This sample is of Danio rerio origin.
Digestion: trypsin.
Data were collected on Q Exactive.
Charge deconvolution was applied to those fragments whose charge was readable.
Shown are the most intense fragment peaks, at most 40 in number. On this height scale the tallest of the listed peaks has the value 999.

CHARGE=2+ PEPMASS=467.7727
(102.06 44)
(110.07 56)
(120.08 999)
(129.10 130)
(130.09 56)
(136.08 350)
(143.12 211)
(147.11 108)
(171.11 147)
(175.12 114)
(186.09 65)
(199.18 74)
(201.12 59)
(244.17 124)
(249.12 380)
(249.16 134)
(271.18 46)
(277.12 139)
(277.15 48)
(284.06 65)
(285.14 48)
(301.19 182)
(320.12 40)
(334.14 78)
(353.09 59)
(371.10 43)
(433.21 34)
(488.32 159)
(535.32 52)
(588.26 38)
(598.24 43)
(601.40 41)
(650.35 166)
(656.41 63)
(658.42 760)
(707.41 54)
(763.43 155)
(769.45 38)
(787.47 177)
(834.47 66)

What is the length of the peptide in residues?
A total of 8 residues.

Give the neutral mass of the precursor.
933.531 Da, calculated as (m/z − 1.00728) × 2.

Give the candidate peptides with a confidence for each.
FEGLTVLR
Match confidence: 99%
Other possibilities: n/a

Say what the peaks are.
{"102.06": "imm E", "120.08": "imm F", "143.12": "internal GL-CO", "171.11": "internal GL", "175.12": "y_1", "201.12": "internal TV", "249.12": "a_2", "271.18": "y_2-NH3", "277.12": "b_2", "334.14": "b_3", "488.32": "y_4", "601.40": "y_5", "658.42": "y_6", "769.45": "y_7-H2O", "787.47": "y_7"}

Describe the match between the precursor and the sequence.
The m/z calculates to 467.7715, so the error is +2.7 ppm.